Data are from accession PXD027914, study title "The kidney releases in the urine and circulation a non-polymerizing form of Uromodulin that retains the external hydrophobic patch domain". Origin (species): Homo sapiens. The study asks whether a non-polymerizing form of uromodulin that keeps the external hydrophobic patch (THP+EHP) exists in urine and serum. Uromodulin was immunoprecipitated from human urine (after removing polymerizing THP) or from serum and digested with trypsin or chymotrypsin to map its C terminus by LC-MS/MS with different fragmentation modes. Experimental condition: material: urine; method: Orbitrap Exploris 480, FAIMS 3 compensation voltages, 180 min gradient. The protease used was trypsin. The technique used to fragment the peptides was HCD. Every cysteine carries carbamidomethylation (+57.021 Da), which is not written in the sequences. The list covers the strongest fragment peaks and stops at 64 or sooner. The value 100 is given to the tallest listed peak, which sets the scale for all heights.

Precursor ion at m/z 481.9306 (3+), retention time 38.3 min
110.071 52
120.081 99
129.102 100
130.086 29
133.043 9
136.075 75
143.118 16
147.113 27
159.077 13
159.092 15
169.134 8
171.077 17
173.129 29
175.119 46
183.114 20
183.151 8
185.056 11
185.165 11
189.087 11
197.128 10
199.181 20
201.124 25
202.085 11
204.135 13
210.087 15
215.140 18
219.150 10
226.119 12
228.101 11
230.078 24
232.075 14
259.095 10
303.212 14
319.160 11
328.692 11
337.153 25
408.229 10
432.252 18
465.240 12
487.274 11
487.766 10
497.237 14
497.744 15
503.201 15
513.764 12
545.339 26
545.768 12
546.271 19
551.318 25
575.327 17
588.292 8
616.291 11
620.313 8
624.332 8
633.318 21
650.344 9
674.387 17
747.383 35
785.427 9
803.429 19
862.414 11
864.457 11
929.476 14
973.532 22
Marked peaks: 147.113 y_1 | 303.212 y_2 | 432.252 y_3 | 545.339 y_4 | 674.387 y_5 | 803.429 y_6 | 973.532 y_8 | 487.274 y_8^2 | 551.318 y_9^2 | 230.078 b_2 | 129.102 y_1-H2O | 130.086 y_1-NH3 | 328.692 y_5-H2O^2 | 785.427 y_6-H2O | 624.332 b_6-NH3 | 202.085 a_2
Match: DNLKGLEELERK
Est. probability: 99%
Close rivals: none in contention
Chemical formula: C61H106N18O22; Calculated mass: 1442.7729 Da; Explained intensity: 29%; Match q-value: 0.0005; Species: Homo sapiens